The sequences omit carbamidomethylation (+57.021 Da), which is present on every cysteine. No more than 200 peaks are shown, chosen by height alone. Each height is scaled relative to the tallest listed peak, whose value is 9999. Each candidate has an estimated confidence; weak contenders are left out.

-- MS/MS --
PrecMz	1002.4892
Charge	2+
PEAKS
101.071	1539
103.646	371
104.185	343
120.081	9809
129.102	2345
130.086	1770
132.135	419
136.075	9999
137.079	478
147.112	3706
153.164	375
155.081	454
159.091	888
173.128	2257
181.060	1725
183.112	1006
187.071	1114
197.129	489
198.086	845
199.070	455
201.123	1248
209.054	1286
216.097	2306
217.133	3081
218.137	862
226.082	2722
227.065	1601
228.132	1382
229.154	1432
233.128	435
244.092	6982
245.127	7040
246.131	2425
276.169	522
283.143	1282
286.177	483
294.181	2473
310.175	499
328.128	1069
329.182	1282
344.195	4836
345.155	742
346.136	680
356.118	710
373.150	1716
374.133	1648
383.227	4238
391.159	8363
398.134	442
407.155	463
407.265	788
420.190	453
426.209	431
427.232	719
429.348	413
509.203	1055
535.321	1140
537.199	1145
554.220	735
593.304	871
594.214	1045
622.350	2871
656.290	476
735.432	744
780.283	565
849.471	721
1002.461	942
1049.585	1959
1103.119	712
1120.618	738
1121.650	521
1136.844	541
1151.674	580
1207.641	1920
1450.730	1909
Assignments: y1 +K = 147.112, y2 +F = 294.181, y3 +L = 407.265, y4 +Q = 535.321, y5 +S = 622.350, y6 +L = 735.432, y7 +N = 849.471, y9 +SL = 1049.585, y10 +A = 1120.618, y11 +S = 1207.641, y14 +GGE = 1450.730, b2 +QD = 244.092, b3 +F = 391.159, b4 +Y = 554.220, y1-H2O = 129.102, y1-NH3 = 130.086, y2-H2O = 276.169, b2-H2O = 226.082, b2-NH3 = 227.065, b3-H2O = 373.150, b3-NH3 = 374.133, b4-NH3 = 537.199, b5-NH3 = 594.214, b7-NH3 = 780.283, a1 = 101.071, a2 = 216.097, internal-SL-CO = 173.128, internal-SL-H2O = 183.112, internal-GE = 187.071, internal-SL = 201.123, internal-LN = 228.132, internal-LSQ = 329.182, internal-YGGE = 407.155, immonium F = 120.081, immonium Y = 136.075, immonium Y isotope = 137.079
What it could be:
- QDFYGGESASLNLSQLFK [99%]
Modified residues: none | Chemical formula: C90H134N22O30 | Calculated mass: 2002.9636 Da | Mass error: +0.1 ppm | Explained intensity: 65% | Backbone bonds with an ion: 13 of 17 | Source protein: Rab GDP dissociation inhibitor (DASC09_040620, A0AAV5QQ44) | Protein positions: 36-53

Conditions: Cleavage enzyme: trypsin. The measurements were made on Q Exactive. The software merged each recognised isotope cluster into one peak at charge 1.